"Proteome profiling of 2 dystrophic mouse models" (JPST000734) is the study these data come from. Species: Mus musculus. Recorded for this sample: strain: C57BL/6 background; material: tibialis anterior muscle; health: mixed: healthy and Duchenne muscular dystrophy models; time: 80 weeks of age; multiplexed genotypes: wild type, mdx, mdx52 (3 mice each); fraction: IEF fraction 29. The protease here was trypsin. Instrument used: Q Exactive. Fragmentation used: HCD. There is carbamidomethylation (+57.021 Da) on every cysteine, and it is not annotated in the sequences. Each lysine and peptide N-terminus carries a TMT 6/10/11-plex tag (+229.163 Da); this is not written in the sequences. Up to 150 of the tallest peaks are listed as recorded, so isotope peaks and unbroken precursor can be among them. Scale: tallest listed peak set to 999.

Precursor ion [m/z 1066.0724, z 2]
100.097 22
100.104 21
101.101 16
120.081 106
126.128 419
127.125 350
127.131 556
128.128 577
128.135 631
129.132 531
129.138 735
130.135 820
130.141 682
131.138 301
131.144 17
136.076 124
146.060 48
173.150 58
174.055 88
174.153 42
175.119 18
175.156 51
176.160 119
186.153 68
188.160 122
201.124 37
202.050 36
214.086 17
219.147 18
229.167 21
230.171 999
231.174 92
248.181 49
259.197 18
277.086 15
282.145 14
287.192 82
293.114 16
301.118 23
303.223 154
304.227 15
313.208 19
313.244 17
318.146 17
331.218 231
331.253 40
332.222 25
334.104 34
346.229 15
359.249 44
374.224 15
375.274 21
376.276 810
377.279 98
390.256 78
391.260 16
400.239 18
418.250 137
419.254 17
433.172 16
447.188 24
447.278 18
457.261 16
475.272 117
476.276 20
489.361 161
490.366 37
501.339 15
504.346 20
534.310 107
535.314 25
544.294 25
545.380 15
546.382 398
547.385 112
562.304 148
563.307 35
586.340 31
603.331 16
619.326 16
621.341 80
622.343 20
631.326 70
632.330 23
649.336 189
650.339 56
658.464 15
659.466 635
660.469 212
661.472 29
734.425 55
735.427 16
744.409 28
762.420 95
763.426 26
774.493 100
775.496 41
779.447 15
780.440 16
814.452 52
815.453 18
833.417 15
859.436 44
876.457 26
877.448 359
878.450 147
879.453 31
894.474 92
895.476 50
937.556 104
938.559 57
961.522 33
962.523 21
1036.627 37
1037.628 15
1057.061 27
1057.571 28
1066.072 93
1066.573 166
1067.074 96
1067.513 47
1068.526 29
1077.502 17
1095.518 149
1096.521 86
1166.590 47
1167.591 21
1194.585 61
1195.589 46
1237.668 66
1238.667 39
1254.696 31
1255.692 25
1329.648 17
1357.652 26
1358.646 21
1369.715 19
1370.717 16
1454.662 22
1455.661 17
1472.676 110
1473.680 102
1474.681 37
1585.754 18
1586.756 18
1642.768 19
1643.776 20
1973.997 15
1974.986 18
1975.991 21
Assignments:
| m/z | ion |
|---|---|
| 376.276 | y1 +K |
| 489.361 | y2 +I |
| 546.382 | y3 +G |
| 659.466 | y4 +L |
| 774.493 | y5 +D |
| 937.556 | y6 +Y |
| 1036.627 | y7 +V |
| 1254.696 | y8 +W[Dioxidation] |
| 1369.715 | y9 +D |
| 331.218 | b1 +T |
| 418.250 | b2 +S |
| 475.272 | b3 +G |
| 562.304 | b4 +S |
| 649.336 | b5 +S |
| 762.420 | b6 +L |
| 877.448 | b7 +D |
| 1095.518 | b8 +W[Dioxidation] |
| 1194.585 | b9 +V |
| 1357.652 | b10 +Y |
| 1472.676 | b11 +D |
| 1585.754 | b12 +L |
| 1642.768 | b13 +G |
| 359.249 | y1-NH3 |
| 1237.668 | y8-NH3 |
| 400.239 | b2-H2O |
| 457.261 | b3-H2O |
| 544.294 | b4-H2O |
| 631.326 | b5-H2O |
| 744.409 | b6-H2O |
| 859.436 | b7-H2O |
| 1077.502 | b8-H2O |
| 1454.662 | b11-H2O |
| 303.223 | a1 |
| 390.256 | a2 |
| 447.278 | a3 |
| 534.310 | a4 |
| 621.341 | a5 |
| 734.425 | a6 |
| 1166.590 | a9 |
| 1329.648 | a10 |
| 1057.061 | p-H2O 2+ |
| 1066.072 | p 2+ |
| 201.124 | SL internal |
| 318.146 | W[Dioxidation]V internal |
| 334.104 | DW[Dioxidation] internal |
| 433.172 | DW[Dioxidation]V internal |
| 447.188 | LDW[Dioxidation] internal |
| 136.076 | immonium Y |
| 230.171 | tag ion |
| 126.128 | reporter ion |
| 127.125 | reporter ion |
| 127.131 | reporter ion |
| 128.128 | reporter ion |
| 128.135 | reporter ion |
| 129.132 | reporter ion |
| 129.138 | reporter ion |
| 130.135 | reporter ion |
| 130.141 | reporter ion |
| 131.138 | reporter ion |
| 131.144 | reporter ion |
| 231.174 | tag ion iso1 |
| 304.227 | a1 iso1 |
| 332.222 | b1 iso1 |
| 377.279 | y1 iso1 |
| 391.260 | a2 iso1 |
| 419.254 | b2 iso1 |
| 476.276 | b3 iso1 |
| 490.366 | y2 iso1 |
| 535.314 | a4 iso1 |
| 547.385 | y3 iso1 |
| 563.307 | b4 iso1 |
| 622.343 | a5 iso1 |
| 632.330 | b5-H2O iso1 |
| 650.339 | b5 iso1 |
| 660.469 | y4 iso1 |
| 661.472 | y4 iso2 |
| 735.427 | a6 iso1 |
| 763.426 | b6 iso1 |
| 775.496 | y5 iso1 |
| 878.450 | b7 iso1 |
| 879.453 | b7 iso2 |
| 938.559 | y6 iso1 |
| 1037.628 | y7 iso1 |
| 1057.571 | p-H2O 2+ iso1 |
| 1066.573 | p 2+ iso1 |
| 1067.074 | p 2+ iso2 |
| 1096.521 | b8 iso1 |
| 1167.591 | a9 iso1 |
| 1195.589 | b9 iso1 |
| 1238.667 | y8-NH3 iso1 |
| 1255.692 | y8 iso1 |
| 1358.646 | b10 iso1 |
| 1370.717 | y9 iso1 |
| 1455.661 | b11-H2O iso1 |
| 1473.680 | b11 iso1 |
| 1474.681 | b11 iso2 |
| 1586.756 | b12 iso1 |
| 1643.776 | b13 iso1 |
Candidate: TSGSSLDW[Dioxidation]VYDLGIK - fairly high, 90%
Theoretical neutral mass: 2130.1250 Da
Error: +2.4 ppm
Matched intensity: 88%
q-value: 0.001
Source protein: Mast cell carboxypeptidase A (Cpa3, P15089)
Location: 358-372
Species: Mus musculus